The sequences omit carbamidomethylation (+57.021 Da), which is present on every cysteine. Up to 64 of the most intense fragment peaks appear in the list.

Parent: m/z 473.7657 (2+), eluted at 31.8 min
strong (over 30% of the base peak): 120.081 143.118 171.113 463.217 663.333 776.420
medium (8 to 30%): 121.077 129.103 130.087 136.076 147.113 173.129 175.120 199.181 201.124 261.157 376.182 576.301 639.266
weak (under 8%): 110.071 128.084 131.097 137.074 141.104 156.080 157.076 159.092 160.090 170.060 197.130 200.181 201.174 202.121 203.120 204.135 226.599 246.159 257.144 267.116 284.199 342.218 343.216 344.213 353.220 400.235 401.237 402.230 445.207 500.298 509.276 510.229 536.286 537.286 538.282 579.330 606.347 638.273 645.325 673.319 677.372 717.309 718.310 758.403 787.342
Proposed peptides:
1. GLLSISDGGK | high, 99%
Chemical formula: C40H71N11O15 | Theoretical neutral mass: 945.5131 Da | Precursor error: +3.9 ppm | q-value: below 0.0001 | Protein: Protein STRICTOSIDINE SYNTHASE-LIKE 4 (SSL4, Q9SD07) | Organism: Arabidopsis thaliana | Precursor neutral mass: 945.517 Da | Order not shown by the fragments: G1-L2
Peaks accounted for: y1-H2O at 129.103, y1-NH3 at 130.087, a2 at 143.118, y1 at 147.113, b2 at 171.113, int(LS-CO) at 173.129, int(LS) at 201.124, y2 at 204.135, y3 at 261.157, b3 at 284.199, b4-H2O at 353.220, y4 at 376.182, y5-H2O at 445.207, y5 at 463.217, y6 at 576.301, y7-H2O at 645.325, y7 at 663.333, y8-H2O at 758.403, y8 at 776.420

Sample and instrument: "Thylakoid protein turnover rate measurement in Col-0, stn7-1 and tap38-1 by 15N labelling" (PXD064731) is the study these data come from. Source organism: Arabidopsis thaliana. Experimental condition: strain: Col-0; genotype: wild type; treatment: 15N metabolic labelling. Cleaved with trypsin. Recorded with HCD fragmentation (instrument: Orbitrap Exploris 240).